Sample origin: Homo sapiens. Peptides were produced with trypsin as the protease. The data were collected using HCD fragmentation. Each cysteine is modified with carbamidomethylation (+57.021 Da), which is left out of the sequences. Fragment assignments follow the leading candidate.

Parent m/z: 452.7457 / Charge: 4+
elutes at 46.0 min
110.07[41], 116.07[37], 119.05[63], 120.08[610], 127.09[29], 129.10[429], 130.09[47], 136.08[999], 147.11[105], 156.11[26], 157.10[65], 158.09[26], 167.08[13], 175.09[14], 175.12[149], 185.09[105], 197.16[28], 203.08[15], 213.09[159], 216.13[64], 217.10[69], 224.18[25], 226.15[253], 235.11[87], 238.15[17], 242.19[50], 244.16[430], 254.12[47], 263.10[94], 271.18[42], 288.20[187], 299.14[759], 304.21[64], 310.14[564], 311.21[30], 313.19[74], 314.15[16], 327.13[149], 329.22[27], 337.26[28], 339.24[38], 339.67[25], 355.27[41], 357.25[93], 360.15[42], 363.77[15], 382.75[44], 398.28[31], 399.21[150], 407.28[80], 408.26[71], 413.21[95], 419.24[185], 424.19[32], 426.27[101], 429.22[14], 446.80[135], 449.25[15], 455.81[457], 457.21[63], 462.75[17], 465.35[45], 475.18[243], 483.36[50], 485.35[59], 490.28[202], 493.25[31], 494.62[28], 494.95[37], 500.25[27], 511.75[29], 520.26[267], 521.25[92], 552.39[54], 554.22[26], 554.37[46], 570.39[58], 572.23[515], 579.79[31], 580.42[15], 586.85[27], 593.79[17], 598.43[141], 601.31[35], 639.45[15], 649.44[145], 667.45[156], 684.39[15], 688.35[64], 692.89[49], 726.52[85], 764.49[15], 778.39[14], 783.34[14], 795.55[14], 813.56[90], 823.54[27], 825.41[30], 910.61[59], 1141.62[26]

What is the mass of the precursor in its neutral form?
1806.954 Da = 4 × (m/z − 1.00728).

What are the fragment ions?
m/z 120.08: imm F
m/z 129.10: y1-H2O
m/z 130.09: y1-NH3
m/z 136.08: imm Y
m/z 147.11: y1
m/z 242.19: y2-H2O
m/z 299.14: a2
m/z 304.21: y8+++
m/z 310.14: internal PPD
m/z 311.21: internal SKI-H2O
m/z 313.19: internal PSK
m/z 327.13: b2
m/z 329.22: internal SKI
m/z 339.24: internal KIP
m/z 360.15: internal PDF
m/z 363.77: y6++
m/z 398.28: y7-H2O++
m/z 407.28: y7++
m/z 424.19: b3
m/z 426.27: internal PSKI
m/z 446.80: y8-H2O++
m/z 455.81: y8++
m/z 475.18: internal PDFD
m/z 485.35: y4
m/z 494.62: y13+++
m/z 494.95: y13+++ iso1
m/z 572.23: internal PPDFD
m/z 586.85: y10++
m/z 598.43: y5
m/z 684.39: y12-NH3++
m/z 692.89: y12++
m/z 726.52: y6
m/z 783.34: b6
m/z 795.55: y7-H2O
m/z 813.56: y7
m/z 910.61: y8

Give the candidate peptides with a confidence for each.
YYPPDFDPSKIPKLK (prob. 0.95)

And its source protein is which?
Splicing factor YJU2 (YJU2, Q9BW85), residues 10 to 24.